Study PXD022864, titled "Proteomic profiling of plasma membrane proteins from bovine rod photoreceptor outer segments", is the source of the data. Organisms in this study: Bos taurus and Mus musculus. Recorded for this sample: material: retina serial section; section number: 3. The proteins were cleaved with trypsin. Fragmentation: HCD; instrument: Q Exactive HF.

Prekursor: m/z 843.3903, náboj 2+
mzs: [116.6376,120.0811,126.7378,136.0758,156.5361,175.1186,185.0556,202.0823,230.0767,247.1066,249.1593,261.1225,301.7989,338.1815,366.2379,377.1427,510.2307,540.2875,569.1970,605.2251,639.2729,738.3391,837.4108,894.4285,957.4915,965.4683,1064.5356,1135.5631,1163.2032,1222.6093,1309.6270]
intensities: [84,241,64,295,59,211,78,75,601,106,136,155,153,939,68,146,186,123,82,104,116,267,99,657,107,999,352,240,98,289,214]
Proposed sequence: DNFSSAVAGVVEGDYR - almost certain
Formula: C72H108N20O27
Precursor error: -1.9 ppm
Measured neutral mass: 1684.766 Da
Stretches of unproven order: D1-N2, G13-D14
Fragment annotation:
120.08,F immonium
136.08,Y immonium
175.12,y1
202.08,a2
230.08,b2
338.18,y2
377.14,b3
510.23,y4
605.23,b6-NH3
639.27,y5
738.34,y6
837.41,y7
894.43,y8
965.47,y9
1064.54,y10
1135.56,y11
1222.61,y12
1309.63,y13